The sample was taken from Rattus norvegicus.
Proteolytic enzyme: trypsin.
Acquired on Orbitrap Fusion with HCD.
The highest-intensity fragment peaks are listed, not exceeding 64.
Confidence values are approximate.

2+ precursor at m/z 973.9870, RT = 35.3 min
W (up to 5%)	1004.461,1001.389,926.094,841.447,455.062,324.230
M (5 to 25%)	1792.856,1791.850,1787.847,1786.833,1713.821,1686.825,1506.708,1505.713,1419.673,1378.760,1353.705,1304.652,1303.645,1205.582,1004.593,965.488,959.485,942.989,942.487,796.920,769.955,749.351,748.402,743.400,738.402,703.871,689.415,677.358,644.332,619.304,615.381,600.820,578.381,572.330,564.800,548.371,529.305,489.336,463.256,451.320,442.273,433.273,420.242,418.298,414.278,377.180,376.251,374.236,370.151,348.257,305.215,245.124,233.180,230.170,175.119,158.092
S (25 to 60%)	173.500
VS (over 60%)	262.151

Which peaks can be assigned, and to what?
158.09 y1-NH3; 175.12 y1; 245.12 y2-NH3; 262.15 y2; 305.22 tag ion; 377.18 y3; 414.28 a1; 442.27 b1; 529.31 b2; 564.80 b8++; 619.30 y5; 644.33 b3; 743.40 b4; 1004.46 y9; 1303.65 y12; 1505.71 y14; 1506.71 y14 13C

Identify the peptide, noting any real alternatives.
[+304.2071]-HSDVSLANAELEDSR (very strong, 99%)